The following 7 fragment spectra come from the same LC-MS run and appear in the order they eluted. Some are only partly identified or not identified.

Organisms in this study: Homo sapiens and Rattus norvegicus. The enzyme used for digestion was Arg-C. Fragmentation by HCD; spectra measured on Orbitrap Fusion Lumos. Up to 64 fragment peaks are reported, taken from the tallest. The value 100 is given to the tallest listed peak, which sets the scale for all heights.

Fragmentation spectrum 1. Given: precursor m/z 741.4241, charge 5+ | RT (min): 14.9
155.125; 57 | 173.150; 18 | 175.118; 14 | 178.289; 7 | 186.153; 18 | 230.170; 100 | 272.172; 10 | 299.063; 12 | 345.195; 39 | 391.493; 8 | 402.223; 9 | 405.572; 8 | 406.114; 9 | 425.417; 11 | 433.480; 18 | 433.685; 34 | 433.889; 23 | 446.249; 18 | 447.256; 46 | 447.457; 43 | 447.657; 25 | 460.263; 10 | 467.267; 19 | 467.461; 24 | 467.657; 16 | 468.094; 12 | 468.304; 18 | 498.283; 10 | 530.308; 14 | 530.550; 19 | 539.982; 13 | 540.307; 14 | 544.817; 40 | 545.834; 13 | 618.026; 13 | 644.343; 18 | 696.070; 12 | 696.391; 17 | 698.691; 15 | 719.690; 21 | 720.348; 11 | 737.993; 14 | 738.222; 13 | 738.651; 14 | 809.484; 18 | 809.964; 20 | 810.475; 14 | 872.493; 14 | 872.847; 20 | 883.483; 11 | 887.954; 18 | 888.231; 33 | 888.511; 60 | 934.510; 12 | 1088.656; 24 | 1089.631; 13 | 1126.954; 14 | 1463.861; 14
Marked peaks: 175.118 y1, 230.170 cleaved tag, 272.172 y2, 345.195 b1, 446.249 b2, 539.982 y11+++, 544.817 y8++, 644.343 y6, 809.484 y11++, 872.493 b16+++
Peptide: [TMT6plex]-DTPAK[TMT6plex]NAQK[TMT6plex]SNQN[Deamidated]GK[TMT6plex]DSK[TMT6plex]PSSTPR - 0.55; or [TMT6plex]-DTPAK[TMT6plex]NAQK[TMT6plex]SN[Deamidated]QNGK[TMT6plex]DSK[TMT6plex]PSSTPR - 0.10; or [TMT6plex]-DTPAK[TMT6plex]N[Deamidated]AQK[TMT6plex]SNQNGK[TMT6plex]DSK[TMT6plex]PSSTPR - 0.05
Observed mass: 3702.084 Da

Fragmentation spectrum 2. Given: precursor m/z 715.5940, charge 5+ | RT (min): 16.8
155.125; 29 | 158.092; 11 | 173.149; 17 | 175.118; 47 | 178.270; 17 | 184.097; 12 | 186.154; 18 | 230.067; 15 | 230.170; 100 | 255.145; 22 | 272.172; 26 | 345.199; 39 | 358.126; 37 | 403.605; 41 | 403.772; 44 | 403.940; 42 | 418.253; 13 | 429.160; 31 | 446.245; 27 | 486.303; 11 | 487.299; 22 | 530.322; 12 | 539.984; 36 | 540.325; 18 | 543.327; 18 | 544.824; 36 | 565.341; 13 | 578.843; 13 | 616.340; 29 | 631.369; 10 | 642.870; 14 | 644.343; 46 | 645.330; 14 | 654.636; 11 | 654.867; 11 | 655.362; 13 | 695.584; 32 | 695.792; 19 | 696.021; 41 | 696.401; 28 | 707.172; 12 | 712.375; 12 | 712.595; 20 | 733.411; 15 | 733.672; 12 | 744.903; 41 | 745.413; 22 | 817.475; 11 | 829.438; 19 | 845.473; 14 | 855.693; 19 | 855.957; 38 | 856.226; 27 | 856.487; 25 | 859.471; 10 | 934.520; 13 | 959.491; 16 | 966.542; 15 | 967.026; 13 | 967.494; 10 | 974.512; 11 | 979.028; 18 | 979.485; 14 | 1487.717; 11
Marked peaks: 158.092 y1-NH3, 175.118 y1, 230.170 cleaved tag, 255.145 y2-NH3, 272.172 y2, 345.199 b1, 418.253 a2, 446.245 b2, 486.303 b5++, 543.327 b6++, 544.824 y8++, 578.843 b7++, 642.870 b8++, 644.343 y6, 744.903 y11++, 829.438 b16+++, 856.487 b10-NH3++
Peptide: [TMT6plex]-DTPAK[TMT6plex]NAQK[TMT6plex]SNQN[Deamidated]GK[Succinyl]DSK[TMT6plex]PSSTPR - 0.35
Observed mass: 3572.934 Da

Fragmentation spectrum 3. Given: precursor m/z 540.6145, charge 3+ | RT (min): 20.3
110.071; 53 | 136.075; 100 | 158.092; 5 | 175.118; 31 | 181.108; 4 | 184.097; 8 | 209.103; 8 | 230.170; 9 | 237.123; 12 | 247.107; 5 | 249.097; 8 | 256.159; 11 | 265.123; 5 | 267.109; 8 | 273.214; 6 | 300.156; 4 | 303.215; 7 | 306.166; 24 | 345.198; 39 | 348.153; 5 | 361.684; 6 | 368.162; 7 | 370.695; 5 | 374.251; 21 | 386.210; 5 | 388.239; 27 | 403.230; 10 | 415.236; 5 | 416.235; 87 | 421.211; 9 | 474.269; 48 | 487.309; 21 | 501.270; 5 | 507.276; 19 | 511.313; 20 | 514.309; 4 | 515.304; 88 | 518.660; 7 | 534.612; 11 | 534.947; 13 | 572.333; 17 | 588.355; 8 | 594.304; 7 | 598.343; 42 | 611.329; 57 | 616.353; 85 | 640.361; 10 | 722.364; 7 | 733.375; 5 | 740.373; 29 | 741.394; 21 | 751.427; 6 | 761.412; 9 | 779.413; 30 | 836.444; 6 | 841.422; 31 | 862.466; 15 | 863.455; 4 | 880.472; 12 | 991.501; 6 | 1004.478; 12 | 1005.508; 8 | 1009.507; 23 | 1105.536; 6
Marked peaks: 110.071 imm. H, 136.075 imm. Y, 158.092 y1-NH3, 175.118 y1, 181.108 int HA-CO, 209.103 int HA, 230.170 cleaved tag, 249.097 int EH-H2O, 267.109 int EH, 300.156 int AK[Succinyl], 306.166 y4++, 345.198 b1, 361.684 y5-H2O++, 370.695 y5++, 386.210 y2-NH3, 388.239 a2, 403.230 y2, 416.235 b2, 421.211 y6++, 474.269 y3, 487.309 a3, 515.304 b3, 534.612 p-H2O+++, 534.947 p-NH3+++, 588.355 a4, 594.304 y4-NH3, 598.343 b4-H2O, 611.329 y4, 616.353 b4, 722.364 y5-H2O, 740.373 y5, 761.412 b5-H2O, 779.413 b5, 841.422 y6, 862.466 b6-H2O, 880.472 b6, 991.501 b7-H2O, 1004.478 y7, 1009.507 b7, 1105.536 y8
Peptide: [TMT6plex]-DAVTYTEHAK[Succinyl]R - 0.90
Elemental formula: C67[13C]4H111N18[15N]O24
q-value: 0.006
Observed mass: 1618.822 Da

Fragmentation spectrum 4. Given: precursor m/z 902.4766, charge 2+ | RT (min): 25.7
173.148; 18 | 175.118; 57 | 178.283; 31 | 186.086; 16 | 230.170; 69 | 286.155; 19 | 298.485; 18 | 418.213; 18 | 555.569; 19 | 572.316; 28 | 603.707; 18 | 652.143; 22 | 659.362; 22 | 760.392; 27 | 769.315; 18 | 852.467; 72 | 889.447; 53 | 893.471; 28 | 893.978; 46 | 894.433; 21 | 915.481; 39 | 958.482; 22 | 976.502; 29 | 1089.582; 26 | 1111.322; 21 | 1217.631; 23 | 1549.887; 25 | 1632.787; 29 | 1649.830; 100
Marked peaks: 175.118 y1, 230.170 cleaved tag, 286.155 y2-NH3, 572.316 b2, 659.362 b3, 760.392 b4, 889.447 b5, 893.471 p-H2O++, 893.978 p-NH3++, 958.482 b6-H2O, 1089.582 b7, 1217.631 b8
Peptide: [TMT6plex]-NK[Succinyl]STESLQANVQR - 0.90
Elemental formula: C71[13C]4H127N22[15N]O28
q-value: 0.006
Observed mass: 1802.939 Da

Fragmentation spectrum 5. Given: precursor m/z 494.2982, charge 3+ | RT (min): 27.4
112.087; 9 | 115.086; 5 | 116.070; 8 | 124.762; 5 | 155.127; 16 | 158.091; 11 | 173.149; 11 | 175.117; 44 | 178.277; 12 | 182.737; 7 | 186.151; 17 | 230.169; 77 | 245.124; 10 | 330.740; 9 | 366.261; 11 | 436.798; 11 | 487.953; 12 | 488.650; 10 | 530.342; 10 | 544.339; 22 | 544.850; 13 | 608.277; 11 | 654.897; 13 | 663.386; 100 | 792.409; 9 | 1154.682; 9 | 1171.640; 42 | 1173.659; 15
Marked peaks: 112.087 imm. R-NH3, 158.091 y1-NH3, 175.117 y1, 230.169 cleaved tag, 245.124 y2-NH3, 436.798 b4++, 487.953 p-H2O+++, 544.339 b6++, 608.277 y5
Peptide: [TMT6plex]-TK[TMT6plex]ALTNMSR at M+1 - 0.99
Elemental formula: C57[13C]8H116N16[15N]2O18S
Observed mass: 1479.873 Da (M+1 peak)

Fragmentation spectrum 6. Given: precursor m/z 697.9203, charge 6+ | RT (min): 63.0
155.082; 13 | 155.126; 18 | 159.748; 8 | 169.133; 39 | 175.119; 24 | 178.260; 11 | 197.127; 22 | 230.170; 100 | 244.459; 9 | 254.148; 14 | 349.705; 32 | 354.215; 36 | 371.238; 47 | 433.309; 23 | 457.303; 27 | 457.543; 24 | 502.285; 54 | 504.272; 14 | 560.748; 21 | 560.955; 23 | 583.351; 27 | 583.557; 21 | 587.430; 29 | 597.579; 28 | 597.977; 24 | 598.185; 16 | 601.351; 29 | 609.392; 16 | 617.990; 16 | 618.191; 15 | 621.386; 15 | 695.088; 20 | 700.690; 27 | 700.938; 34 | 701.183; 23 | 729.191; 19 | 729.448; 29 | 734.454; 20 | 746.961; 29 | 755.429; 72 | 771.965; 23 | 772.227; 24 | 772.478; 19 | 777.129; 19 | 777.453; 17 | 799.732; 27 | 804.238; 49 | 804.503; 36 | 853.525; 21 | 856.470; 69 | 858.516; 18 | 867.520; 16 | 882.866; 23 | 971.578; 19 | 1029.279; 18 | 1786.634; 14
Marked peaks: 175.119 y1, 230.170 cleaved tag, 349.705 y6++, 354.215 y3-NH3, 371.238 y3, 502.285 y4, 587.430 b1, 601.351 y5, 609.392 b9+++, 755.429 y7, 777.129 b14+++, 856.470 y8
Peptide: [TMT6plex]-K[TMT6plex]PSAPK[TMT6plex]K[TMT6plex]GDSSAEELK[TMT6plex]LATQLTGPVMPVR at M+1 - 0.90
Elemental formula: C172[13C]20H327N42[15N]5O52S
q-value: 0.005
Observed mass: 4181.478 Da (M+1 peak)

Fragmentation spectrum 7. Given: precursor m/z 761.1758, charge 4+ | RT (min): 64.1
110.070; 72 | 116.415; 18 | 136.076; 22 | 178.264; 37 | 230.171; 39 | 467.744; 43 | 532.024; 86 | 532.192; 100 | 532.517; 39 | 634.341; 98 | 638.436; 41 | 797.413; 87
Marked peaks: nothing assigned
Peptide: unidentified
Observed mass: 3040.674 Da